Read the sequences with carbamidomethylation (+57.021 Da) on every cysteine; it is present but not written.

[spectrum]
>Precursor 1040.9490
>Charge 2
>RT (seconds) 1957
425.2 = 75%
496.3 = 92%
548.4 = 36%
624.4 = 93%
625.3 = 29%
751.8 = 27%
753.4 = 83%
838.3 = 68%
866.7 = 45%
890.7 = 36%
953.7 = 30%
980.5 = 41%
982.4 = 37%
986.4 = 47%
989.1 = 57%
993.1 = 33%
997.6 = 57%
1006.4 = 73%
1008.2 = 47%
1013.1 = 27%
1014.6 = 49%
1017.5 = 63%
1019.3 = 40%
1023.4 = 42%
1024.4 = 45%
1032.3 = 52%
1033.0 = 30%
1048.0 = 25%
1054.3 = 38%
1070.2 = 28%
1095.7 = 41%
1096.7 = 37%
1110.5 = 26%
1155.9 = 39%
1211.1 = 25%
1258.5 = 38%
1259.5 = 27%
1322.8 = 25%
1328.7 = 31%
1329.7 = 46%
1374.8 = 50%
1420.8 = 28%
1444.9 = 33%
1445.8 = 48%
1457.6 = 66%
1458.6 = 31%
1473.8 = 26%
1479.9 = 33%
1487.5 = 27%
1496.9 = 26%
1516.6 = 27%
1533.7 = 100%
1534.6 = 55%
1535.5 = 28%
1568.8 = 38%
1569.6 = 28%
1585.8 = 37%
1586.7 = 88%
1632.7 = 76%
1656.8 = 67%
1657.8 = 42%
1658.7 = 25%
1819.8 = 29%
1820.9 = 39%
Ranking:
1) DSFVVCDYDNLEGAAYSR (high)
Chemical formula: C89H129N23O33S; Error: -0.5 ppm; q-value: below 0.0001; Neutral mass: 2079.883 Da; Order taken from the database: D1-V4, C6-D7, N10-L11, G13-A14, S17-R18
Marked peaks:
- 425.2: y3
- 496.3: y4
- 624.4: y6
- 753.4: y7
- 980.5: y9
- 1095.7: y10
- 1258.5: y11
- 1533.7: y13
- 1632.7: y14
- 986.4: b8
- 1328.7: b11
- 1457.6: b12
- 1585.8: b14
- 1656.8: b15
- 1819.8: b16
- 1516.6: y13-NH3
- 548.4: b5 or y10(2+)
- 866.7: y15(2+) or y8
- 1032.3: precursor-H2O(2+)
- 625.3: y6+i
- 1259.5: y11+i
- 1458.6: b12+i
- 1534.6: y13+i
- 1657.8: b15+i
- 1820.9: b16+i

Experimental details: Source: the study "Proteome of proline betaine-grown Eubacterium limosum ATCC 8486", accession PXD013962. Organism(s): Eubacterium limosum. Anaerobic cultures harvested at OD600 0.45; cryogrinding, RIPA and urea/thiourea lysis, TCA precipitation, trypsin digestion; 2D LC (high-pH C18, 8 fractions, then low-pH C18) on Orbitrap Fusion with CID/ETD ion-trap MS2. Digested with trypsin. Measured on Orbitrap Fusion. Fragment m/z values are accurate only to about 0.5.